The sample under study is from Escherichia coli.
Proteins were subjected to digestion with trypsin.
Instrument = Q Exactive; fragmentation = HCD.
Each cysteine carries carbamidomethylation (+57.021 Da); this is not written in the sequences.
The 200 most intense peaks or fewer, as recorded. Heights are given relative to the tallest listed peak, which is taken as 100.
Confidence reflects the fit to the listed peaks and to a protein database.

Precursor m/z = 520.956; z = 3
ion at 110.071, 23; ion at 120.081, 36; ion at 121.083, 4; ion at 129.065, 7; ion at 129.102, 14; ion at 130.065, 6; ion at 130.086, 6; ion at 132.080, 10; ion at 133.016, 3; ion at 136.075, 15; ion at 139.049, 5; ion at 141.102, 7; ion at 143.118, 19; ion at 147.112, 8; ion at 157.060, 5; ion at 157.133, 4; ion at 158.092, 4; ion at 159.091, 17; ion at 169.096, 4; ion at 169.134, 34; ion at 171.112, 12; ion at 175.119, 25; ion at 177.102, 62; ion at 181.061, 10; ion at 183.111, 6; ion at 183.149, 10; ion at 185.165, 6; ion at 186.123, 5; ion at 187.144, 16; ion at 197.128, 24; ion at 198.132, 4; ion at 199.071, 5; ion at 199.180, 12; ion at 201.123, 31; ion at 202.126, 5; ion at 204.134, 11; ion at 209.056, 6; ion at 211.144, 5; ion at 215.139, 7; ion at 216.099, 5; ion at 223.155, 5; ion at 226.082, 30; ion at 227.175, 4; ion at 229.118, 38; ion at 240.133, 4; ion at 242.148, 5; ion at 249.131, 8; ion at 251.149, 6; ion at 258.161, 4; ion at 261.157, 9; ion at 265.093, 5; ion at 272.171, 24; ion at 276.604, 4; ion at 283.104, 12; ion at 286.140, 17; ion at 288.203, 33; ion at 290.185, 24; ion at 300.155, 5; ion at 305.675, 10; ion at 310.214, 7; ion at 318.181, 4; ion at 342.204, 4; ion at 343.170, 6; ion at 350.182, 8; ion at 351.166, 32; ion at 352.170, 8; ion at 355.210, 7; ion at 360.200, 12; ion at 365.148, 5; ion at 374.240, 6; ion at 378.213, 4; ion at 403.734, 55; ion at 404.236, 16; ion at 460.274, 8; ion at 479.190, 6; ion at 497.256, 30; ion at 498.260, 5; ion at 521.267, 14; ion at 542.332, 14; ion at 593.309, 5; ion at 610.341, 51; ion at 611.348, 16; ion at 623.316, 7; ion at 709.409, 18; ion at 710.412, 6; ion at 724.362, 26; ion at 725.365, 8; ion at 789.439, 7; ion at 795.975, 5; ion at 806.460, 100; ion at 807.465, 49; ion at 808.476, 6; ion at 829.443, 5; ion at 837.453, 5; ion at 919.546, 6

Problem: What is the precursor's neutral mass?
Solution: 1559.846 Da, found by subtracting 1.00728 from the m/z and multiplying the difference by 3.

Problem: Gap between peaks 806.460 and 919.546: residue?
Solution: A difference of 113.086 is observed; it matches leucine or isoleucine (L/I), residue mass 113.084.

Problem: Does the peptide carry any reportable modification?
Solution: No reportable modification.

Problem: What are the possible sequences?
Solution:
1. ENGLDLLPVLHNAR, probability 99%

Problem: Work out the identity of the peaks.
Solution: imm. H at 110.071, y1-NH3 at 158.092, y1 at 175.119, a2 at 216.099, b2-H2O at 226.082, y4^2+ at 249.131, b3-H2O at 283.104, internal GLD at 286.140, y5^2+ at 305.675, internal LPV at 310.214, internal LDL at 342.204, y3-NH3 at 343.170, y6^2+ at 355.210, y3 at 360.200, y7^2+ at 403.734, y7^2+ M+1 at 404.236, y8^2+ at 460.274, y4 at 497.256, y4 M+1 at 498.260, y5-NH3 at 593.309, y5 at 610.341, y5 M+1 at 611.348, y6 at 709.409, y6 M+1 at 710.412, y7-NH3 at 789.439, y7 at 806.460, y7 M+1 at 807.465, y7 M+2 at 808.476, y8 at 919.546

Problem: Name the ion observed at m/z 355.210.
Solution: Identity of m/z 355.210: y6^2+ - the last 6 residues (VLHNAR), charge 2+.

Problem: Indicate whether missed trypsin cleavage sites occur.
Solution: Missed sites: 0.